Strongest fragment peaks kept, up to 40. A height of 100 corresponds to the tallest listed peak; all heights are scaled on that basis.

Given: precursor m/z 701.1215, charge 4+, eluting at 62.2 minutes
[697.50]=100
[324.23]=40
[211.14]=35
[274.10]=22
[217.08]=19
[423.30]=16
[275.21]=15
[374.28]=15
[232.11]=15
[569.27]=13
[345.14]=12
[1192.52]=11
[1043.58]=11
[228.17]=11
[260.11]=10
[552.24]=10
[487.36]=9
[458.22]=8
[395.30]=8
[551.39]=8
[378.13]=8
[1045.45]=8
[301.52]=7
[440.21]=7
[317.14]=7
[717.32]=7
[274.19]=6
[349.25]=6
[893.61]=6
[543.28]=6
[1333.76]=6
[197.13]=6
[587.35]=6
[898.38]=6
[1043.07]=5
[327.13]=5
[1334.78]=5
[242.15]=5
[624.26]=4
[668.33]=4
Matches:
#1 SEGALC[Carbamidomethyl]VFFDDVKGPDGNPVPLIVKK (prob. 0.90)
PTMs: carbamidomethylation on C6
Monoisotopic mass: 2800.4470 Da
Error: +3.5 ppm
Intensity explained: 81%
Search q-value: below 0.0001
From protein: Arginine--tRNA ligase (argS, A0ABY6ID67)
Ions assigned: y6 (697.50) | int PLI (324.23) | int PL (211.14) | b3 (274.10) | b2 (217.08) | int VPLI (423.30) | y2 (275.21) | y3 (374.28) | int C[Carbamidomethyl]V-CO (232.11) | b4 (345.14) | y19++ iso1 (1043.58) | int VK (228.17) | int C[Carbamidomethyl]V (260.11) | y4 (487.36) | b5 (458.22) | int PLIVK (551.39) | int FDD (378.13) | b5-H2O (440.21) | a4 (317.14) | b7 (717.32) | y6++ (349.25) | y8 (893.61) | y13 (1333.76) | int PV (197.13) | y19++ (1043.07) | b4-H2O (327.13) | int GAL (242.15)

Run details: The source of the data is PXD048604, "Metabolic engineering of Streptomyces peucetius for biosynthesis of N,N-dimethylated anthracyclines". The material is from Streptomyces peucetius subsp. caesius. The digestion used trypsin. Data were collected with HCD fragmentation on Q Exactive HF.